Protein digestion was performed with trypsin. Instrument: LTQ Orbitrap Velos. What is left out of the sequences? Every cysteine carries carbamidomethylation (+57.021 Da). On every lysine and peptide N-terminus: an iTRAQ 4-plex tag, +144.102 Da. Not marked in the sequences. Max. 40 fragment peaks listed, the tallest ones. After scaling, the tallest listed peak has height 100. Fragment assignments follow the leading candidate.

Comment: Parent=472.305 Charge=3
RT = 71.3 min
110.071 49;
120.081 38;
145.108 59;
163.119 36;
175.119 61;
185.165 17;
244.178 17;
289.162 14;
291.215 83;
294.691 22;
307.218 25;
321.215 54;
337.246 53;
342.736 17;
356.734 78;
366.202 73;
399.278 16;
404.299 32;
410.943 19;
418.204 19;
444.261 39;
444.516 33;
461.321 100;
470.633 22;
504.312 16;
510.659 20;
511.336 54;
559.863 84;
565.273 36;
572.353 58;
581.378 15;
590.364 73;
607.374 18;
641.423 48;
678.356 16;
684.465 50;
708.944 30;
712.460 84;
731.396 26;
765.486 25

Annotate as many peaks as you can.
y1 at 291.215; y2 at 404.299; y3 at 461.321; y4 at 590.364; b4 at 641.423; b4^2 at 321.215; b5 at 712.460; b5^2 at 356.734; y4-18 at 572.353; a5 at 684.465; whole tag at 145.108

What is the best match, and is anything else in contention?
#1 RVLQALEGLK [very strong]

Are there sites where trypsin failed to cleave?
After R1; 1 in total.

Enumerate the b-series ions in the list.
b4 and b5.

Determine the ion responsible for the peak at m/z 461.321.
At m/z 461.321 the ion is y3, which denotes the last 3 residues (GLK), charge 1+.